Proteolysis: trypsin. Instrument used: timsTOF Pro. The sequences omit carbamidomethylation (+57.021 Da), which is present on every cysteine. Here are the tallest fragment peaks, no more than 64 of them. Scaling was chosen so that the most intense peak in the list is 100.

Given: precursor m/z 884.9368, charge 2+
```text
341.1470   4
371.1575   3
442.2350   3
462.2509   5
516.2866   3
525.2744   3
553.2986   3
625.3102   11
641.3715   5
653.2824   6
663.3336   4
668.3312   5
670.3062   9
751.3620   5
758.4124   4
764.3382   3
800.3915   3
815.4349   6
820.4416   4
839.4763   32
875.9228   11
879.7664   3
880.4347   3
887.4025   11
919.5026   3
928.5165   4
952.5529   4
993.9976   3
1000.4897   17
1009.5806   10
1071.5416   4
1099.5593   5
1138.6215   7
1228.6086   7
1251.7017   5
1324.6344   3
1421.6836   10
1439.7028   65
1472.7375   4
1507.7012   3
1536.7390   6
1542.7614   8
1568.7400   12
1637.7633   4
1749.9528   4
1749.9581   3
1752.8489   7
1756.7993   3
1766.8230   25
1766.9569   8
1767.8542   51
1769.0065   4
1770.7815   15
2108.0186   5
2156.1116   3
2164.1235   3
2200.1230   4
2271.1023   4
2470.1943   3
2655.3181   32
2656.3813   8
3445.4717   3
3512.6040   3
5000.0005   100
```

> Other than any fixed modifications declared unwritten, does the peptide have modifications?
None.

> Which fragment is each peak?
| m/z | ion |
|---|---|
| 462.2509 | y4 |
| 625.3102 | y5 |
| 887.4025 | y7 |
| 1000.4897 | y8 |
| 1099.5593 | y9 |
| 1228.6086 | y10 |
| 1439.7028 | y12 |
| 1568.7400 | y13 |
| 670.3062 | b6 |
| 1324.6344 | y11-H2O |
| 1421.6836 | y12-H2O |
| 1637.7633 | y14-H2O |
| 653.2824 | b6-NH3 |
| 751.3620 | b7-H2O |
| 875.9228 | prec-H2O++ |
| 341.1470 | int. EPN |
| 553.2986 | int. PNEVL |

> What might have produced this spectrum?
ISEPNEVLDFYGVMR
Assignment confidence: 99%

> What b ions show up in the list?
b6.

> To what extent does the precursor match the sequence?
The error is +5.0 ppm relative to the theoretical m/z of 884.9324.

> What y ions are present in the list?
y4, y5, y7, y8, y9, y10, y12 and y13.

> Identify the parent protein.
Afadin (XAT740_LOCUS25604, A0A814Z357, Adineta ricciae), residues 30 to 44; the same sequence is also encoded elsewhere (other genes: 8).